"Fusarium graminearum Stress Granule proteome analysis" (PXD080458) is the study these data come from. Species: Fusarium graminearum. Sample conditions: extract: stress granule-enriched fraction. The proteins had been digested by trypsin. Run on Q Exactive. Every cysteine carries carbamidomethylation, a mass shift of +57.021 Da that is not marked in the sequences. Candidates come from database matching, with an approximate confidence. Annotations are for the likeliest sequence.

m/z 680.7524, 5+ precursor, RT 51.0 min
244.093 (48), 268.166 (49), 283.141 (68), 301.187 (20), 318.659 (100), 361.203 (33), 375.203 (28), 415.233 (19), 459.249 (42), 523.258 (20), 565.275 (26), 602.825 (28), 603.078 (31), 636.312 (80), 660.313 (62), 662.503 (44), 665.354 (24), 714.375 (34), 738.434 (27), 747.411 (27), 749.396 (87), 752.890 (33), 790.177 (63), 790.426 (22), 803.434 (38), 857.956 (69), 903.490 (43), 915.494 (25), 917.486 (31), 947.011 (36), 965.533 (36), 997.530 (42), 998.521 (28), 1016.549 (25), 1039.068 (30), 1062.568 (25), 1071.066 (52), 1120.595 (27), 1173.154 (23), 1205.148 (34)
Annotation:
b3 244.093
PAV internal 268.166
y3-CH4SO 301.187
PAVF internal 415.233
y5 523.258
PTGATH internal 565.275
y6 660.313
y18+++ 665.354
y19+++ 714.375
y20+++ 747.411
y22+++ 803.434
y16++ 903.490
y17++ 947.011
y18-CH4SO++ 965.533
y18++ 997.530
y19-CH4SO++ 1039.068
y19-NH3++ 1062.568
y19++ 1071.066
y20++ 1120.595
Proposed peptide: DGAPTGATHAIPAVFTSPIRPDIVQQVHTGM[Oxidation]AK
Confidence in the match: 90%
Modified residues: oxidation on M31; Cleavages seen: 9 of 32; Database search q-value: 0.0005